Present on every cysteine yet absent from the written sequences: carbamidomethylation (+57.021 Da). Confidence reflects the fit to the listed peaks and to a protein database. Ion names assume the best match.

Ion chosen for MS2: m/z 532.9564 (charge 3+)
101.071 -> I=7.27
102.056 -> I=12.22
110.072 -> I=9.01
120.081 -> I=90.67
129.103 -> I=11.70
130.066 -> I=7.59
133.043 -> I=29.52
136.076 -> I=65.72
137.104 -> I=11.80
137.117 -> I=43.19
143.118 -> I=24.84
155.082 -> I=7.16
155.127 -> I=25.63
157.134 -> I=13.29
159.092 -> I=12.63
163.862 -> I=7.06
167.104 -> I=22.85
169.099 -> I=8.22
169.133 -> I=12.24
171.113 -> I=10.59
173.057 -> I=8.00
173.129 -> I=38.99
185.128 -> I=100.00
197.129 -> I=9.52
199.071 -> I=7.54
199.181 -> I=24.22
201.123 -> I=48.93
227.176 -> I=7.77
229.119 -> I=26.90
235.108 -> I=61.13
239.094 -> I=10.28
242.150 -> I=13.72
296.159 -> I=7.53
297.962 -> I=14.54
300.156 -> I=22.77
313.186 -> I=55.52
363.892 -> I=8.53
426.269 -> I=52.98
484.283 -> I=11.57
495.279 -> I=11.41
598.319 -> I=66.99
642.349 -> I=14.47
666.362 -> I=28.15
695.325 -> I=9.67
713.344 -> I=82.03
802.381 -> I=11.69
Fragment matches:
ion	m/z
y2	242.150
y3	313.186
y4	426.269
y6	598.319
y7	713.344
b2	185.128
b5	484.283
y3-NH3	296.159
y7-H2O	695.325
a2	157.134
internal AVE	300.156
immonium E	102.056
Potential peptides:
1) LAVEALSSLDGDLAGR[+10.0083] - 90%
PTMs: a heavy SILAC label on R16; Chemical formula: C61[13C]6H115N15[15N]4O25; Calculated monoisotopic mass: 1595.8394 Da; Matched intensity: 38%; Cleavages seen: 7 of 15; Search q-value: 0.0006; Protein match: Creatine kinase B-type (CKB, P12277); Residues: 157-172; Neutral mass: 1595.847 Da

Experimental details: The sample: organism: Homo sapiens; hepatitis C virus; strain: Huh7.5; material: cell lysate streptavidin pull-down; extract: biotinylated proteins, streptavidin enrichment, in-gel trypsin digest. Protease for the digest: trypsin. How were the spectra acquired? On Q Exactive, using HCD.